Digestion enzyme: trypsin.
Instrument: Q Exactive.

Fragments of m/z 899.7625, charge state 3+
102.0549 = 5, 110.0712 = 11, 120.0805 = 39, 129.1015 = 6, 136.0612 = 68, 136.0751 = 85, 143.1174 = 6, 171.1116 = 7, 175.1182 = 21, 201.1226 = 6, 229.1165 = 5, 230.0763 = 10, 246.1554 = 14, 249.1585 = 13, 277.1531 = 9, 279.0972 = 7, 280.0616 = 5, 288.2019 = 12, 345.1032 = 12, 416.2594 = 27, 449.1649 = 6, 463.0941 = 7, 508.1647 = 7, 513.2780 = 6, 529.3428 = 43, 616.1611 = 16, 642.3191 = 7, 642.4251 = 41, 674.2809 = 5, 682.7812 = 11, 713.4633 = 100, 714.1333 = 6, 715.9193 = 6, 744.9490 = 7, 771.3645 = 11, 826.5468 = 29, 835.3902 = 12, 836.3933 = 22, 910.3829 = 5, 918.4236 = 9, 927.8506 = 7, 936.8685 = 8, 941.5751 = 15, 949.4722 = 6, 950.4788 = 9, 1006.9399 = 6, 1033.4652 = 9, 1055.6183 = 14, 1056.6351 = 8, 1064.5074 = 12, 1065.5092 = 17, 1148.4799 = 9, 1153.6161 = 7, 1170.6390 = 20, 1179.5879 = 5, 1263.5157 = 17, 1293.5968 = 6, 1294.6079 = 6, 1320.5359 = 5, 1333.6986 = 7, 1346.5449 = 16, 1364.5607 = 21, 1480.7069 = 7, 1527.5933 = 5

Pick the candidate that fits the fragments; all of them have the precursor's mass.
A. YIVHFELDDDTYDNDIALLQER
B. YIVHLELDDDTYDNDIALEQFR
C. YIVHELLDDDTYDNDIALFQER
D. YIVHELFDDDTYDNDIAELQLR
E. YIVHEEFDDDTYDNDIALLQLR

Result: E, YIVHEEFDDDTYDNDIALLQLR. The matched b and y ions number 3 for A, 3 for B, 4 for C, 7 for D and 21 for E.

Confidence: high
Explained peaks: 713.4633 [y6] | 136.0751 [immonium Y] | 529.3428 [y4] | 642.4251 [y5] | 120.0805 [immonium F] | 826.5468 [y7] | 416.2594 [y3] | 1364.5607 [b11] | 175.1182 [y1] | 1170.6390 [y10] | 1263.5157 [b10] | 1346.5449 [b11-H2O] | 941.5751 [y8] | 1055.6183 [y9] | 249.1585 [a2] | 288.2019 [y2] | 345.1032 [internal DND] | 110.0712 [immonium H] | 682.7812 [b11²⁺] | 771.3645 [b6] | 230.0763 [internal DN] | 1148.4799 [b9] | 1033.4652 [b8] | 277.1531 [b2] | 918.4236 [b7] | 508.1647 [internal YDND] | 642.3191 [b5] | 927.8506 [b15-NH3²⁺] | 279.0972 [internal YD] | 1153.6161 [y10-NH3] | 1333.6986 [y11] | 201.1226 [internal DI-CO] | 513.2780 [b4] | 102.0549 [immonium E] | 229.1165 [internal DI]